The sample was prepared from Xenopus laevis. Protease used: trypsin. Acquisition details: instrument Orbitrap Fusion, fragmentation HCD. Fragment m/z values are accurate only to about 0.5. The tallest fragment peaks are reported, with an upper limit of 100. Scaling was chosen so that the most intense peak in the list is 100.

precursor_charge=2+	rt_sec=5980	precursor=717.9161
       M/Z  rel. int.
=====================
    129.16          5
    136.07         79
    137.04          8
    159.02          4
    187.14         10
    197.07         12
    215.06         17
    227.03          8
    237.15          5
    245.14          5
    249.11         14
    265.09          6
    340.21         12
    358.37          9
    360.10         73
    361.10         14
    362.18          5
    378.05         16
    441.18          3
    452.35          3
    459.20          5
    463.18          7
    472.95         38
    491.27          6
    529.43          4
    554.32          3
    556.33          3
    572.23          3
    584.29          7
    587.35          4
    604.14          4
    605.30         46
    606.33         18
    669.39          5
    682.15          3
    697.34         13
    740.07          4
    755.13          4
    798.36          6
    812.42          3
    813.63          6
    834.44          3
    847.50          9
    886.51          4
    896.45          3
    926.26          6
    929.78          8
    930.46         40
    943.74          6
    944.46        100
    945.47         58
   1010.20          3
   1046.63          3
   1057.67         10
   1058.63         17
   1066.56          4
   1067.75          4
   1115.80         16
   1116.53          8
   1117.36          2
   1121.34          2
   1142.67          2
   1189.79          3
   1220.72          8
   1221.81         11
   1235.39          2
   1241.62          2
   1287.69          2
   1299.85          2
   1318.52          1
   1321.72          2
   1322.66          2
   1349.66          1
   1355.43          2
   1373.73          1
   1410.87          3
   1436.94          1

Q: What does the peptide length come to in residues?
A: 12 residues.

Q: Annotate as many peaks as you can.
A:
605.30: y5
847.50: y7
944.46: y8
472.95: y8^2
1057.67: y9
529.43: y9^2
1220.72: y10
215.06: b2
378.05: b3
129.16: y1-18
587.35: y5-18
197.07: b2-18
812.42: b7-18
187.14: a2
463.18: a4
360.10: b3-18 or y6^2
136.07: immonium Y
606.33: y5 13C
945.47: y8 13C

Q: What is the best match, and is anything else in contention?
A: LTYLPELPFLTK
Assignment confidence: confident, 99%

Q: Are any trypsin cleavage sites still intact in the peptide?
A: There are none.

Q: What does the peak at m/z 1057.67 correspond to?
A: The identity of the m/z 1057.67 peak is y9: the last 9 residues (LPELPFLTK), charge 1+.